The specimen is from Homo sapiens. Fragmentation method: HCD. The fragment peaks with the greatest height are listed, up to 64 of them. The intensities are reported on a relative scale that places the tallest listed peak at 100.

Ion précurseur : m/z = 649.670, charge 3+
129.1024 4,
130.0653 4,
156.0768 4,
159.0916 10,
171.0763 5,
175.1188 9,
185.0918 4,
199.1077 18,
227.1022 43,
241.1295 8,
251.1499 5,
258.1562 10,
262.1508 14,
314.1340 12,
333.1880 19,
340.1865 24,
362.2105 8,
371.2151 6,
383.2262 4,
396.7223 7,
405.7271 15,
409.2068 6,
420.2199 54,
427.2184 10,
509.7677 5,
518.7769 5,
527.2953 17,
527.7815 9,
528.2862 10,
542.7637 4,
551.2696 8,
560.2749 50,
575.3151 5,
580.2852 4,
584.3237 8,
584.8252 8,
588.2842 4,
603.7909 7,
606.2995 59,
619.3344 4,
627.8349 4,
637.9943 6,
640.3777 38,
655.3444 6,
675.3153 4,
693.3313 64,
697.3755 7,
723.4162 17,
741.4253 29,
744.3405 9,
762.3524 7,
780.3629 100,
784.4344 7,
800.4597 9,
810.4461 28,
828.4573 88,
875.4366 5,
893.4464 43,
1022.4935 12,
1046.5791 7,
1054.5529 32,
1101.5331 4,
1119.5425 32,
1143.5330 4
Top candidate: TRPTALTSPELSSWSASR
ID confidence: almost certain
Mods: none
Intensity explained: 91%
Backbone bonds with an ion: 14 of 17
Taxon: Homo sapiens
Measured neutral mass: 1945.988 Da
Labelled peaks:
129.1024 4 (none),
130.0653 4 (none),
156.0768 4 (none),
159.0916 10 (imm W),
171.0763 5 (none),
175.1188 9 (y1),
185.0918 4 (int(SP)),
199.1077 18 (int(PT)),
227.1022 43 (int(PE)),
241.1295 8 (b2-NH3),
251.1499 5 (none),
258.1562 10 (b2),
262.1508 14 (y2),
314.1340 12 (int(SPE)),
333.1880 19 (y3),
340.1865 24 (int(PEL)),
362.2105 8 (b7-H2O 2+),
371.2151 6 (b7 2+),
383.2262 4 (int(PTAL)),
396.7223 7 (none),
405.7271 15 (b8-H2O 2+),
409.2068 6 (none),
420.2199 54 (y4),
427.2184 10 (int(SPEL)),
509.7677 5 (none),
518.7769 5 (b10-H2O 2+),
527.2953 17 (b5),
527.7815 9 (b10 2+),
528.2862 10 (b10 2+ M+1),
542.7637 4 (none),
551.2696 8 (y10-H2O 2+),
560.2749 50 (y10 2+),
575.3151 5 (b11-H2O 2+),
580.2852 4 (none),
584.3237 8 (b11 2+),
584.8252 8 (b11 2+ M+1),
588.2842 4 (y5-H2O),
603.7909 7 (y11 2+),
606.2995 59 (y5),
619.3344 4 (none),
627.8349 4 (b12 2+),
637.9943 6 (none),
640.3777 38 (b6),
655.3444 6 (none),
675.3153 4 (y6-H2O),
693.3313 64 (y6),
697.3755 7 (none),
723.4162 17 (b7-H2O),
741.4253 29 (b7),
744.3405 9 (none),
762.3524 7 (y7-H2O),
780.3629 100 (y7),
784.4344 7 (none),
800.4597 9 (a8),
810.4461 28 (b8-H2O),
828.4573 88 (b8),
875.4366 5 (y8-H2O),
893.4464 43 (y8),
1022.4935 12 (y9),
1046.5791 7 (none),
1054.5529 32 (b10),
1101.5331 4 (y10-H2O),
1119.5425 32 (y10),
1143.5330 4 (none)